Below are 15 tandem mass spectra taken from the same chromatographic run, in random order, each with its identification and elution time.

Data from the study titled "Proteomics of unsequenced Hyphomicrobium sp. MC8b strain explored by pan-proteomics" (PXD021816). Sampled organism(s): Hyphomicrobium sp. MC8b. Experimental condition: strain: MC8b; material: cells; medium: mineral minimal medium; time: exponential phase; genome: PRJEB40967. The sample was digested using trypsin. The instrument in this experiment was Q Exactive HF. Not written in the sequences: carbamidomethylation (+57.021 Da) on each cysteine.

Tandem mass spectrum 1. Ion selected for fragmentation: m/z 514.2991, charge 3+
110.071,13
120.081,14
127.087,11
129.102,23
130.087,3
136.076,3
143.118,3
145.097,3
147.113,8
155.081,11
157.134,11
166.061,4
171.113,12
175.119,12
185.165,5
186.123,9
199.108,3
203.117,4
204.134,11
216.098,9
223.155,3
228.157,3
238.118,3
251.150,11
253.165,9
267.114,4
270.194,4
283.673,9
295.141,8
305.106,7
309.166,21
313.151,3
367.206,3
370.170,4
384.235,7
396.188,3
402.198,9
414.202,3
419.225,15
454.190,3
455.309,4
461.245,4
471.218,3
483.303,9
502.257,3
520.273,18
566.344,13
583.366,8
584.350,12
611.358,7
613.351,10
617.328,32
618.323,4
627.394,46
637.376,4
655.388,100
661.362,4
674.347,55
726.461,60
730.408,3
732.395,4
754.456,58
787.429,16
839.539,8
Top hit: IRNVTAVLGPTNTGK - 99%
Ions assigned: 147.113 -> y1+; 204.134 -> y2+; 419.225 -> y4+; 520.273 -> y5+; 617.328 -> y6+; 309.166 -> y6++; 674.347 -> y7+; 787.429 -> y8+; 270.194 -> b2+; 384.235 -> b3+; 483.303 -> b4+; 584.350 -> b5+; 655.388 -> b6+; 754.456 -> b7+; 129.102 -> y1-H2O+; 130.087 -> y1-NH3+; 186.123 -> y2-H2O+; 402.198 -> y4-NH3+; 502.257 -> y5-H2O+; 253.165 -> b2-NH3+; 127.087 -> b2-NH3++; 367.206 -> b3-NH3+; 566.344 -> b5-H2O+; 283.673 -> b5-H2O++; 637.376 -> b6-H2O+; 455.309 -> a4+; 627.394 -> a6+; 726.461 -> a7+; 143.118 -> internal AV-CO; 155.081 -> internal GP; 171.113 -> internal AV; 199.108 -> internal PT; 216.098 -> internal TN; 295.141 -> internal PTN-H2O; 313.151 -> internal PTN; 370.170 -> internal GPTN; 471.218 -> internal PTNTG
tR = 33.8 min

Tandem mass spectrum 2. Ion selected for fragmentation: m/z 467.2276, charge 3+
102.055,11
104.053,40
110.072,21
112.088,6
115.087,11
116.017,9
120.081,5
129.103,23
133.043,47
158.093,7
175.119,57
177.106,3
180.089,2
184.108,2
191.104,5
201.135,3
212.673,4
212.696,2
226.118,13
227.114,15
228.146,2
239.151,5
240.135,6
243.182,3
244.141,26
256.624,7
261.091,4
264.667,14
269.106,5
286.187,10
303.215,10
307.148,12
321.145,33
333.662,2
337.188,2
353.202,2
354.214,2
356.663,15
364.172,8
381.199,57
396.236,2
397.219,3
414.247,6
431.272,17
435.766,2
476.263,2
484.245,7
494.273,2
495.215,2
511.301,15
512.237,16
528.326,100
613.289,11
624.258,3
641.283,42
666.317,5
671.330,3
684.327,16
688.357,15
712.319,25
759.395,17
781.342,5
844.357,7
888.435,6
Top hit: SRHMEACPQKR - 99%
Ions assigned: 175.119 -> y1+; 303.215 -> y2+; 431.272 -> y3+; 528.326 -> y4+; 264.667 -> y4++; 688.357 -> y5+; 759.395 -> y6+; 888.435 -> y7+; 244.141 -> b2+; 381.199 -> b3+; 191.104 -> b3++; 512.237 -> b4+; 256.624 -> b4++; 641.283 -> b5+; 321.145 -> b5++; 712.319 -> b6+; 356.663 -> b6++; 158.093 -> y1-NH3+; 286.187 -> y2-NH3+; 414.247 -> y3-NH3+; 511.301 -> y4-NH3+; 671.330 -> y5-NH3+; 227.114 -> b2-NH3+; 364.172 -> b3-NH3+; 495.215 -> b4-NH3+; 624.258 -> b5-NH3+; 353.202 -> a3+; 484.245 -> a4+; 613.289 -> a5+; 684.327 -> a6+; 226.118 -> internal PQ; 261.091 -> internal ME; 269.106 -> internal HM; 354.214 -> internal PQK; 102.055 -> Imm-E; 104.053 -> Imm-M; 110.072 -> Imm-H; 112.088 -> Imm-R-NH3; 133.043 -> Imm-C(cam)
tR = 3.4 min

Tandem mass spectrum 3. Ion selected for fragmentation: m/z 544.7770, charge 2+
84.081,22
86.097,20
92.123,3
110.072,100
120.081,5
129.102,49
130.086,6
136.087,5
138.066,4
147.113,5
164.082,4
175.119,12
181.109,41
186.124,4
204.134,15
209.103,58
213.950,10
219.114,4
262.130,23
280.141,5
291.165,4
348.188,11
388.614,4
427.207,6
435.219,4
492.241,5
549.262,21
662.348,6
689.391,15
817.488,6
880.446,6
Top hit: HAAFLGGSGSGK - 99%
Ions assigned: 147.113 -> y1+; 204.134 -> y2+; 291.165 -> y3+; 348.188 -> y4+; 435.219 -> y5+; 492.241 -> y6+; 549.262 -> y7+; 662.348 -> y8+; 880.446 -> y10+; 209.103 -> b2+; 280.141 -> b3+; 427.207 -> b4+; 129.102 -> y1-H2O+; 130.086 -> y1-NH3+; 186.124 -> y2-H2O+; 262.130 -> b3-H2O+; 181.109 -> a2+; 219.114 -> internal AF; 84.081 -> Imm-K-NH3; 86.097 -> Imm-L/I; 110.072 -> Imm-H; 120.081 -> Imm-F
tR = 14.7 min

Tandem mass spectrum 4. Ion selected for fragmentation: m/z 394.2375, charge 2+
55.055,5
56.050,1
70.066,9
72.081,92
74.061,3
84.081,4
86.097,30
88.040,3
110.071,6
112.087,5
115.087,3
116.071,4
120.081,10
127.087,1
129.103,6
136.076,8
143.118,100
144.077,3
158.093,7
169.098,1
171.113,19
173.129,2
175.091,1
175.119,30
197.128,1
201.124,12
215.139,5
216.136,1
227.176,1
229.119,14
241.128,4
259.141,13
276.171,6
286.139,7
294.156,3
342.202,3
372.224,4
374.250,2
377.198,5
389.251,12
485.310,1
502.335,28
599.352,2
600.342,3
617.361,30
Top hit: AVDLLTR - 98%
Ions assigned: 175.119 -> y1+; 389.251 -> y3+; 502.335 -> y4+; 617.361 -> y5+; 171.113 -> b2+; 286.139 -> b3+; 158.093 -> y1-NH3+; 259.141 -> y2-NH3+; 372.224 -> y3-NH3+; 485.310 -> y4-NH3+; 599.352 -> y5-H2O+; 143.118 -> a2+; 197.128 -> internal LT-H2O; 201.124 -> internal DL-CO; 215.139 -> internal LT; 227.176 -> internal LL; 229.119 -> internal DL; 342.202 -> internal DLL; 72.081 -> Imm-V; 74.061 -> Imm-T; 86.097 -> Imm-L/I; 88.040 -> Imm-D; 112.087 -> Imm-R-NH3
tR = 39.3 min

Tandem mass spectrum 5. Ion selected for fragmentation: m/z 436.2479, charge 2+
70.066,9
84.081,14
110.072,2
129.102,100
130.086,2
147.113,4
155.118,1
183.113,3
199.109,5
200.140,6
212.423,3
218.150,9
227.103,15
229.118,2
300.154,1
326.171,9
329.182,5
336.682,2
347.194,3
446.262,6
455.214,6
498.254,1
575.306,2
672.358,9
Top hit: AKPEVEAK - 99%
Ions assigned: 147.113 -> y1+; 218.150 -> y2+; 347.194 -> y3+; 446.262 -> y4+; 575.306 -> y5+; 672.358 -> y6+; 336.682 -> y6++; 200.140 -> b2+; 129.102 -> y1-H2O+; 130.086 -> y1-NH3+; 329.182 -> y3-H2O+; 183.113 -> b2-NH3+; 300.154 -> internal VEA; 326.171 -> internal PEV; 455.214 -> internal PEVE; 70.066 -> Imm-P; 84.081 -> Imm-K-NH3
tR = 4.5 min

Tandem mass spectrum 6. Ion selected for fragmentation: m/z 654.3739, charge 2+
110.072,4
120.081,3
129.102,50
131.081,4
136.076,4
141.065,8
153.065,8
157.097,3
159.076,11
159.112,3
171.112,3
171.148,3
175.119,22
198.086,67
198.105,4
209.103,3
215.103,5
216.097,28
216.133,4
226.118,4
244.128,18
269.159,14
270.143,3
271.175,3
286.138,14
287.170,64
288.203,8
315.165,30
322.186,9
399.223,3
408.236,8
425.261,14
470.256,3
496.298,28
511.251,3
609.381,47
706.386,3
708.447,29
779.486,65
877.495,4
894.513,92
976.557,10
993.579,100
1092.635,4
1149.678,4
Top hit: ASGVVDAVLAHIR - 99%
Ions assigned: 175.119 -> y1+; 288.203 -> y2+; 425.261 -> y3+; 496.298 -> y4+; 609.381 -> y5+; 708.447 -> y6+; 779.486 -> y7+; 894.513 -> y8+; 993.579 -> y9+; 1149.678 -> y11+; 159.076 -> b2+; 216.097 -> b3+; 315.165 -> b4+; 271.175 -> y2-NH3+; 408.236 -> y3-NH3+; 877.495 -> y8-NH3+; 976.557 -> y9-NH3+; 141.065 -> b2-H2O+; 198.086 -> b3-H2O+; 511.251 -> b6-H2O+; 131.081 -> a2+; 287.170 -> a4+; 129.102 -> internal GV-CO; 157.097 -> internal GV; 171.112 -> internal AV; 209.103 -> internal AH; 215.103 -> internal VD; 226.118 -> internal SGV-H2O; 244.128 -> internal SGV; 286.138 -> internal VDA; 322.186 -> internal LAH; 399.223 -> internal DAVL; 110.072 -> Imm-H
tR = 69.1 min

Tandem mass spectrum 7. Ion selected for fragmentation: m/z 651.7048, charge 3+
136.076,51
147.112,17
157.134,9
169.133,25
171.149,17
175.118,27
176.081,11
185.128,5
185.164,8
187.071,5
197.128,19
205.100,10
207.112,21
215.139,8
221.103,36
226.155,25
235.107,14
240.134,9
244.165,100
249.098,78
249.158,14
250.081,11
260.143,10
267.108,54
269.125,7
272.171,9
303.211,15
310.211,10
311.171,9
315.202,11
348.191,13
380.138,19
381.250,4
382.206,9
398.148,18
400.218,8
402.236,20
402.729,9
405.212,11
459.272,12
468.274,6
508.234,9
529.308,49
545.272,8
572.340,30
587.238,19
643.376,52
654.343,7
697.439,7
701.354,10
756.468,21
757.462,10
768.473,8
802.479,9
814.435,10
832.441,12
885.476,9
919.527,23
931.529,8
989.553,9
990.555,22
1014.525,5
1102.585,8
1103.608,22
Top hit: EHMKKPVIAYIAGLSAPK - 99%
Ions assigned: 147.112 -> y1+; 244.165 -> y2+; 315.202 -> y3+; 402.236 -> y4+; 572.340 -> y6+; 643.376 -> y7+; 756.468 -> y8+; 919.527 -> y9+; 990.555 -> y10+; 267.108 -> b2+; 398.148 -> b3+; 654.343 -> b5+; 226.155 -> y2-H2O+; 249.158 -> y5-H2O++; 249.098 -> b2-H2O+; 380.138 -> b3-H2O+; 508.234 -> b4-H2O+; 832.441 -> b7-H2O+; 157.134 -> internal IA-CO; 169.133 -> internal PV-CO; 185.128 -> internal IA; 197.128 -> internal PV; 207.112 -> internal AY-CO; 235.107 -> internal AY; 260.143 -> internal MK; 310.211 -> internal PVI; 348.191 -> internal IAY; 381.250 -> internal PVIA; 405.212 -> internal YIAG; 136.076 -> Imm-Y
tR = 46.3 min

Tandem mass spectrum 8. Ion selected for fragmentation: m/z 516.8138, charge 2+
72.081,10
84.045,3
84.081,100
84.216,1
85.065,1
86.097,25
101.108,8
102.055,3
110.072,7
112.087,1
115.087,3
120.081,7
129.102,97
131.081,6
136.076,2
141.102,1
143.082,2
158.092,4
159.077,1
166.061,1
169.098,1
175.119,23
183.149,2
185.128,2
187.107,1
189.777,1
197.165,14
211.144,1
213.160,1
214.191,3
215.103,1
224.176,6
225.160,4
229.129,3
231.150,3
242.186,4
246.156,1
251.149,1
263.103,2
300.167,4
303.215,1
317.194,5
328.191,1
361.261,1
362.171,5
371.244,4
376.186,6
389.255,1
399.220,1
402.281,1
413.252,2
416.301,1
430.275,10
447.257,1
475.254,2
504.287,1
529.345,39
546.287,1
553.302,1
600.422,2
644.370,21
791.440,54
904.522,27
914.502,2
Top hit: KLFDVLAAR - 99%
Ions assigned: 175.119 -> y1+; 246.156 -> y2+; 317.194 -> y3+; 430.275 -> y4+; 529.345 -> y5+; 644.370 -> y6+; 791.440 -> y7+; 904.522 -> y8+; 242.186 -> b2+; 389.255 -> b3+; 504.287 -> b4+; 158.092 -> y1-NH3+; 229.129 -> y2-NH3+; 300.167 -> y3-NH3+; 413.252 -> y4-NH3+; 224.176 -> b2-H2O+; 225.160 -> b2-NH3+; 371.244 -> b3-H2O+; 101.108 -> a1+; 214.191 -> a2+; 361.261 -> a3+; 115.087 -> internal AA-CO; 143.082 -> internal AA; 185.128 -> internal LA; 187.107 -> internal DV-CO; 213.160 -> internal VL; 215.103 -> internal DV; 263.103 -> internal FD; 362.171 -> internal FDV; 376.186 -> internal LFD; 475.254 -> internal LFDV; 72.081 -> Imm-V; 84.081 -> Imm-K-NH3; 86.097 -> Imm-L/I; 112.087 -> Imm-R-NH3; 120.081 -> Imm-F
tR = 52.5 min

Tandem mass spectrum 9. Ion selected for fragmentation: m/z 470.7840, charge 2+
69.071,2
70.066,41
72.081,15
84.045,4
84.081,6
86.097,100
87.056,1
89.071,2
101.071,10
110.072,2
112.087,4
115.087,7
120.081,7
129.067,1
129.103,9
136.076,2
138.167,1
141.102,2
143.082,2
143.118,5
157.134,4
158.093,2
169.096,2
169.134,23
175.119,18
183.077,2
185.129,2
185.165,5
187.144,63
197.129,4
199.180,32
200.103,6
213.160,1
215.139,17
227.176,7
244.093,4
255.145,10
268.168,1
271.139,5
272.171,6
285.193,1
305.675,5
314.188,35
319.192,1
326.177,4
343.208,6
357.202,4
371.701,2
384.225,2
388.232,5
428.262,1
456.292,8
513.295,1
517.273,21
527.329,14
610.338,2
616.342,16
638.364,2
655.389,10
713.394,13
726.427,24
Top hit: TLAQALAPR - 99%
Ions assigned: 175.119 -> y1+; 272.171 -> y2+; 343.208 -> y3+; 456.292 -> y4+; 527.329 -> y5+; 655.389 -> y6+; 726.427 -> y7+; 215.139 -> b2+; 158.093 -> y1-NH3+; 255.145 -> y2-NH3+; 638.364 -> y6-NH3+; 197.129 -> b2-H2O+; 268.168 -> b3-H2O+; 187.144 -> a2+; 141.102 -> internal AP-CO; 157.134 -> internal LA-CO; 169.096 -> internal AP; 185.129 -> internal LA; 200.103 -> internal AQ; 271.139 -> internal AQA; 384.225 -> internal LAQA; 70.066 -> Imm-P; 84.045 -> Imm-Q-NH3; 86.097 -> Imm-L/I; 101.071 -> Imm-Q; 112.087 -> Imm-R-NH3
tR = 38.5 min

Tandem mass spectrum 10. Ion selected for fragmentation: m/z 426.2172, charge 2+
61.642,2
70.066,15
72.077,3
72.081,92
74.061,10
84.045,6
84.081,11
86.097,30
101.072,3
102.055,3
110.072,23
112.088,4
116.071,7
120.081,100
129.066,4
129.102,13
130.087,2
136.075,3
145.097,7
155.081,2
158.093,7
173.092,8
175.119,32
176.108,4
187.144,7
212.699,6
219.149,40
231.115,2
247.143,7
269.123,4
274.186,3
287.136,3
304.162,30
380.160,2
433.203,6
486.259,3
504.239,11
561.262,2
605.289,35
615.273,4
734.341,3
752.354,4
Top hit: VFTAEER - 99%
Ions assigned: 175.119 -> y1+; 304.162 -> y2+; 433.203 -> y3+; 504.239 -> y4+; 605.289 -> y5+; 752.354 -> y6+; 247.143 -> b2+; 158.093 -> y1-NH3+; 287.136 -> y2-NH3+; 734.341 -> y6-H2O+; 219.149 -> a2+; 145.097 -> internal TA-CO; 155.081 -> internal TA-H2O; 173.092 -> internal TA; 72.081 -> Imm-V; 74.061 -> Imm-T; 84.045 -> Imm-E-H2O; 102.055 -> Imm-E; 112.088 -> Imm-R-NH3; 120.081 -> Imm-F
tR = 17.8 min

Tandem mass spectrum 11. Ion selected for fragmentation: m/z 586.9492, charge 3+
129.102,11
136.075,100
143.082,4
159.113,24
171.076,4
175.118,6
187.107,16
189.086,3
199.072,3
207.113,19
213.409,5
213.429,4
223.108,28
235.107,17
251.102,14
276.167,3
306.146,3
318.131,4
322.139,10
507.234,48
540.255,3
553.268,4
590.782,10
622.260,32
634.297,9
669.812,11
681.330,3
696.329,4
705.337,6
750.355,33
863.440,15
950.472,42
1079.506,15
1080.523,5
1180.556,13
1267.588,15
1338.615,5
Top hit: VSYAASTESLKDACTR - 99%
Ions assigned: 175.118 -> y1+; 276.167 -> y2+; 507.234 -> y4+; 622.260 -> y5+; 750.355 -> y6+; 863.440 -> y7+; 950.472 -> y8+; 1079.506 -> y9+; 540.255 -> y9++; 1180.556 -> y10+; 590.782 -> y10++; 1267.588 -> y11+; 634.297 -> y11++; 1338.615 -> y12+; 669.812 -> y12++; 705.337 -> y13++; 187.107 -> b2+; 696.329 -> y13-H2O++; 159.113 -> a2+; 143.082 -> internal AA; 171.076 -> internal ST-H2O; 189.086 -> internal ST; 207.113 -> internal YA-CO; 223.108 -> internal SY-CO; 235.107 -> internal YA; 251.102 -> internal SY; 306.146 -> internal YAA; 318.131 -> internal STE; 322.139 -> internal SYA; 136.075 -> Imm-Y
tR = 31.4 min

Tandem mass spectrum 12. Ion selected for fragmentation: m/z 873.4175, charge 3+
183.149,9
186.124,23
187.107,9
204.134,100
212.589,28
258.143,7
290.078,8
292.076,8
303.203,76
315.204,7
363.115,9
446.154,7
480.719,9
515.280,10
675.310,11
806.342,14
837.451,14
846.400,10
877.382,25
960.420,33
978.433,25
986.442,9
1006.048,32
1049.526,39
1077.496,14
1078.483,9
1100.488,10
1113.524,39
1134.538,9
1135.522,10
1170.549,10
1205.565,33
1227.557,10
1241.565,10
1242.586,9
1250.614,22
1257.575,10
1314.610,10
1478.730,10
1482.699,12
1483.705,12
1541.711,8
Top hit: KVSAECMATVGAVSNPDHM(ox)NTVVGK - 99%
Ions assigned: 204.134 -> y2+; 303.203 -> y3+; 1113.524 -> y10+; 1227.557 -> y11+; 1314.610 -> y12+; 1541.711 -> y15+; 315.204 -> b3+; 515.280 -> b5+; 258.143 -> b5++; 675.310 -> b6+; 806.342 -> b7+; 877.382 -> b8+; 978.433 -> b9+; 1077.496 -> b10+; 1134.538 -> b11+; 1205.565 -> b12+; 186.124 -> y2-H2O+; 187.107 -> y2-NH3+; 837.451 -> y8-CH4SO+; 1049.526 -> y10-CH4SO+; 1250.614 -> y12-CH4SO+; 960.420 -> b9-H2O+; 480.719 -> b9-H2O++; 1100.488 -> b21-NH3++; 290.078 -> internal EC; 292.076 -> internal CM; 363.115 -> internal CMA
tR = 36.1 min

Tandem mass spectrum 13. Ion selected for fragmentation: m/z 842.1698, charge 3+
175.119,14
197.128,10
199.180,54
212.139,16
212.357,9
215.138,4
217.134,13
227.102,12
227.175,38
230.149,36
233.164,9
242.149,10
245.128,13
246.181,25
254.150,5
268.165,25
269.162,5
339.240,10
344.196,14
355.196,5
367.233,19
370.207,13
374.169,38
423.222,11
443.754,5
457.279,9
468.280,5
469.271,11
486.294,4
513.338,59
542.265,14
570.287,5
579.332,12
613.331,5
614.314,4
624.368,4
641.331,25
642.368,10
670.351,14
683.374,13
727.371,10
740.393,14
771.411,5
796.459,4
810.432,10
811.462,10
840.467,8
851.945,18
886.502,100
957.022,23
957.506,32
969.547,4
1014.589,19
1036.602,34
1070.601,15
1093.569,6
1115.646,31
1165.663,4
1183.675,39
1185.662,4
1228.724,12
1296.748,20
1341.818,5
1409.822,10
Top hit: LLTGTKPEPVFLITKPFEPAVVK - 90%
Ions assigned: 246.181 -> y2+; 513.338 -> y5+; 886.502 -> y8+; 443.754 -> y8++; 1014.589 -> y9+; 1115.646 -> y10+; 1228.724 -> y11+; 1341.818 -> y12+; 227.175 -> b2+; 486.294 -> b5+; 469.271 -> b9++; 1036.602 -> b10+; 1183.675 -> b11+; 1296.748 -> b12+; 1409.822 -> b13+; 624.368 -> y6-H2O+; 367.233 -> b4-H2O+; 468.280 -> b5-H2O+; 1165.663 -> b11-H2O+; 199.180 -> a2+; 197.128 -> internal PV; 212.139 -> internal TK-H2O; 215.138 -> internal LT; 217.134 -> internal PF-CO; 227.102 -> internal PE; 230.149 -> internal TK; 245.128 -> internal PF; 268.165 -> internal PAV; 344.196 -> internal PVF; 355.196 -> internal KPE; 374.169 -> internal PFE; 423.222 -> internal PEPV; 457.279 -> internal PVFL; 570.287 -> internal PEPVF; 641.331 -> internal PFEPAV; 683.374 -> internal PEPVFL
tR = 72.8 min

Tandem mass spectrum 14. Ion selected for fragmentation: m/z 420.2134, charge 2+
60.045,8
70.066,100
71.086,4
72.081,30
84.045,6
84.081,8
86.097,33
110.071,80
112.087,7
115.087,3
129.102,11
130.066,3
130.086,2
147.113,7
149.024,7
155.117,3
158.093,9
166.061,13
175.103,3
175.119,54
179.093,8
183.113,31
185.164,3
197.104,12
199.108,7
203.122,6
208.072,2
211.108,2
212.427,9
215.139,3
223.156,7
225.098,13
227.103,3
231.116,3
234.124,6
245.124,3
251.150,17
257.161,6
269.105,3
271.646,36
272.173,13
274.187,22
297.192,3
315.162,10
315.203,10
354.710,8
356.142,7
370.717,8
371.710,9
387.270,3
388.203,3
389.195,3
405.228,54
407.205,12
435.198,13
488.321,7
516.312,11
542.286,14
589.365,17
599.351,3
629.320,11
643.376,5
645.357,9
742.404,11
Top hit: (pyro)-QVSHMVR - 99%
Ions assigned: 175.119 -> y1+; 274.187 -> y2+; 405.228 -> y3+; 542.286 -> y4+; 271.646 -> y4++; 629.320 -> y5+; 315.162 -> y5++; 211.108 -> b2+; 435.198 -> b4+; 158.093 -> y1-NH3+; 257.161 -> y2-NH3+; 388.203 -> y3-NH3+; 84.045 -> a1+; 183.113 -> a2+; 407.205 -> a4+; 197.104 -> internal SH-CO; 203.122 -> internal MV-CO; 225.098 -> internal SH; 231.116 -> internal MV; 269.105 -> internal HM; 60.045 -> Imm-S; 72.081 -> Imm-V; 110.071 -> Imm-H; 112.087 -> Imm-R-NH3
tR = 22.1 min

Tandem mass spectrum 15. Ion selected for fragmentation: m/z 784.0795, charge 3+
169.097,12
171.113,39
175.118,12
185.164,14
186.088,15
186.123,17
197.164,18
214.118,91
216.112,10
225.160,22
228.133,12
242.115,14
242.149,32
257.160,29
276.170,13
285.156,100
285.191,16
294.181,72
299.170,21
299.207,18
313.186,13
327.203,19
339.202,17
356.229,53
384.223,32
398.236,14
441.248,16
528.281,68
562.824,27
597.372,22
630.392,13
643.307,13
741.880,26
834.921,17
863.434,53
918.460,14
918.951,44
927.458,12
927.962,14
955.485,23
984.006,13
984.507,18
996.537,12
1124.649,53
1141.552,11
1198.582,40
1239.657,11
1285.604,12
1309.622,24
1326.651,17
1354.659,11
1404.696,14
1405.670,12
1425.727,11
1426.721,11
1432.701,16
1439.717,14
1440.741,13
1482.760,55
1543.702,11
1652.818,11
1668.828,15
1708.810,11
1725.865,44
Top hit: AIGGVVQGWGGEDVRLLDAYFK - 99%
Ions assigned: 294.181 -> y2+; 528.281 -> y4+; 643.307 -> y5+; 1124.649 -> y9+; 562.824 -> y9++; 1239.657 -> y10+; 1425.727 -> y12+; 1482.760 -> y13+; 741.880 -> y13++; 1668.828 -> y14+; 834.921 -> y14++; 1725.865 -> y15+; 863.434 -> y15++; 927.458 -> y16++; 242.149 -> b3+; 299.170 -> b4+; 398.236 -> b5+; 276.170 -> y2-H2O+; 1708.810 -> y15-NH3+; 918.460 -> y16-H2O++; 918.951 -> y16-NH3++; 214.118 -> internal GGV; 228.133 -> internal IGG; 285.156 -> internal VQG; 313.186 -> internal GGVV; 327.203 -> internal VVQ; 384.223 -> internal GVVQ; 927.962 -> y16++ iso1; 1426.721 -> y12+ iso1
tR = 84.8 min